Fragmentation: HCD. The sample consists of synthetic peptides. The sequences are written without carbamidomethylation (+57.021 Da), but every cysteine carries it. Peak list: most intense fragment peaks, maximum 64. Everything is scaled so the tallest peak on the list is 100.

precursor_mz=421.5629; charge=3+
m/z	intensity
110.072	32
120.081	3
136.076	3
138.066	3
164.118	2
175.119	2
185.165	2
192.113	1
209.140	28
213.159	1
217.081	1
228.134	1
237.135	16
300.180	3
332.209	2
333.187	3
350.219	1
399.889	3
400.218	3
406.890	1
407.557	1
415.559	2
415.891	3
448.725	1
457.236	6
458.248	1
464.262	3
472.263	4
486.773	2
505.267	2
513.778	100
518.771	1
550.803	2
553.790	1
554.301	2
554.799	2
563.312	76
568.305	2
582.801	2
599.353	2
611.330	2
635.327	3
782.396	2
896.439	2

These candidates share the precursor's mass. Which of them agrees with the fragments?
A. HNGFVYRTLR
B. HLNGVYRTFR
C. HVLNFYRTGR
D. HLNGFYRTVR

HVLNFYRTGR, option C. The matched b and y ions number 2 for A, 2 for B, 10 for C and 2 for D.

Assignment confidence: firm
Peaks accounted for: 513.778 (y8(2+)); 563.312 (y9(2+)); 110.072 (imm(H)); 209.140 (a2); 237.135 (b2); 457.236 (y7(2+)); 472.263 (y4-NH3); 136.076 (imm(Y)); 464.262 (b4); 120.081 (imm(F)); 415.891 (precursor-NH3(3+)); 333.187 (y3); 635.327 (y5-NH3); 400.218 (y6(2+)); 611.330 (b5); 415.559 (precursor-H2O(3+)); 505.267 (y8-NH3(2+)); 175.119 (y1); 554.799 (y9-NH3(2+)); 896.439 (y7-NH3); 332.209 (b3-H2O); 185.165 (internal VL-CO); 782.396 (y6-NH3); 448.725 (y7-NH3(2+)); 228.134 (internal LN); 213.159 (internal VL); 350.219 (b3)